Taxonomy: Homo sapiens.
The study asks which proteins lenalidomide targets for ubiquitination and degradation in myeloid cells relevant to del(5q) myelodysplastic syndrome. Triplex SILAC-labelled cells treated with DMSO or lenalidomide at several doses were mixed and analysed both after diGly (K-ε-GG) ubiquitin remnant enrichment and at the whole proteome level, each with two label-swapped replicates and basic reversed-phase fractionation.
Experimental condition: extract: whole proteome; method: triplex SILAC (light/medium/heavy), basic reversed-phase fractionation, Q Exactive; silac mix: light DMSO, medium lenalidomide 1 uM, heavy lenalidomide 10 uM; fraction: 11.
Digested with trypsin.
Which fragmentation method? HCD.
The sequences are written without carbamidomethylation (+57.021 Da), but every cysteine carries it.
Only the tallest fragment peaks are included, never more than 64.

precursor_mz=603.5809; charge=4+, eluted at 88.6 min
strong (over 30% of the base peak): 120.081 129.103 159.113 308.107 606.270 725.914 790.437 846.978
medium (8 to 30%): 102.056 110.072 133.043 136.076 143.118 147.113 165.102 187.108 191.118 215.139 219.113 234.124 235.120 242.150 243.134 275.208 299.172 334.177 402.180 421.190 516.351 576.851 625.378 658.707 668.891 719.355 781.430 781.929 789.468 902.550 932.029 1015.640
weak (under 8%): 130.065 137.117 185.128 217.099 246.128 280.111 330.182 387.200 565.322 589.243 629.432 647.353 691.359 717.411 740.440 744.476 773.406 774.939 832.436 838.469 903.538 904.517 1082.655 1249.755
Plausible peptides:
1) FCLQGLLENSPHLICIGALKK (99%)
Theoretical neutral mass: 2410.2865 Da | Mass error: +3.3 ppm | Share of listed intensity explained: 70% | Backbone bonds with an ion: 17 of 20 | From protein: DNA repair and recombination protein RAD54B (RAD54B, Q9Y620) | Species: Homo sapiens
Interpreted peaks: imm E at 102.056, imm H at 110.072, imm F at 120.081, y1-H2O at 129.103, imm C(cam) at 133.043, y1 at 147.113, int. AL at 185.128, int. LE-CO at 215.139, int. PH at 235.120, int. LQ at 242.150, int. LE at 243.134, y2 at 275.208, a2 at 280.111, int. LQG at 299.172, b2 at 308.107, int. CLQ at 402.180, b3 at 421.190, y5 at 516.351, y10++ at 576.851, b5-NH3 at 589.243, b5 at 606.270, y11++ at 625.378, y6 at 629.432, y12++ at 668.891, a6 at 691.359, b6 at 719.355, y13++ at 725.914, y14-H2O++ at 781.430, y14-NH3++ at 781.929, y7 at 789.468, y14++ at 790.437, b7 at 832.436, y15-NH3++ at 838.469, y15++ at 846.978, y8 at 902.550, y17++ at 932.029, y9 at 1015.640, y11 at 1249.755